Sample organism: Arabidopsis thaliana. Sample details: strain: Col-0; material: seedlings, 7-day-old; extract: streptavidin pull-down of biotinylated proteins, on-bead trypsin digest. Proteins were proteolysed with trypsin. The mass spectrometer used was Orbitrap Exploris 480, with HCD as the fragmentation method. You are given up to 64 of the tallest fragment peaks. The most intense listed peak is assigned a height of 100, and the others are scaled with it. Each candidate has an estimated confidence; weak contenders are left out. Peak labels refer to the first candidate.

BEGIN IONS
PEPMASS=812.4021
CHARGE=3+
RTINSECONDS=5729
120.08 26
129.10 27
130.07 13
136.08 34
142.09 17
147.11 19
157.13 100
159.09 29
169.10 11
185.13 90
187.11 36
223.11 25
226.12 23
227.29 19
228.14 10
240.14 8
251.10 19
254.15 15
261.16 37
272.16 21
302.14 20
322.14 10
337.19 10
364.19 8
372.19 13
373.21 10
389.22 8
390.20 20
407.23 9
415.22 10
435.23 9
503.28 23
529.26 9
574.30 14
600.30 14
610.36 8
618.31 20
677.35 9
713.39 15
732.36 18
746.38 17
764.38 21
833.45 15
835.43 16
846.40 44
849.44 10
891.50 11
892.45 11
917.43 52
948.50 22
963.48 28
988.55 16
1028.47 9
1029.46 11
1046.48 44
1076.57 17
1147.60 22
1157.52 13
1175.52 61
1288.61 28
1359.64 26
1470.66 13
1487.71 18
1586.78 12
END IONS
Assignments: 147.11 = y1 +K, 261.16 = y2 +N, 390.20 = y3 +E, 503.28 = y4 +L, 618.31 = y5 +D, 732.36 = y6 +N, 846.40 = y7 +N, 917.43 = y8 +A, 1046.48 = y9 +E, 1175.52 = y10 +E, 1288.61 = y11 +L, 1359.64 = y12 +A, 1487.71 = y13 +Q, 1586.78 = y14 +V, 185.13 = b2 +LA, 272.16 = b3 +S, 435.23 = b4 +Y, 849.44 = b7 +LDK[+58.0055], 948.50 = b8 +V, 1076.57 = b9 +Q, 1147.60 = b10 +A, 574.30 = b10²⁺, 129.10 = y1-H2O, 372.19 = y3-H2O, 600.30 = y5-H2O, 1028.47 = y9-H2O, 1029.46 = y9-NH3, 1157.52 = y10-H2O, 1470.66 = y13-NH3, 254.15 = b3-H2O, 157.13 = a2, 407.23 = a4, 223.11 = internal SY-CO, 228.14 = internal VQ, 251.10 = internal SY, 302.14 = internal DK[+58.0055], 322.14 = internal ASY, 364.19 = internal SYL, 415.22 = internal LDK[+58.0055], 529.26 = internal DK[+58.0055]VQ, 136.08 = Imm-Y
Assignment: LASYLDK[+58.0055]VQALEEANNDLENK
Probability correct: 70%
Also possible: none found
Neutral mass: 2434.184 Da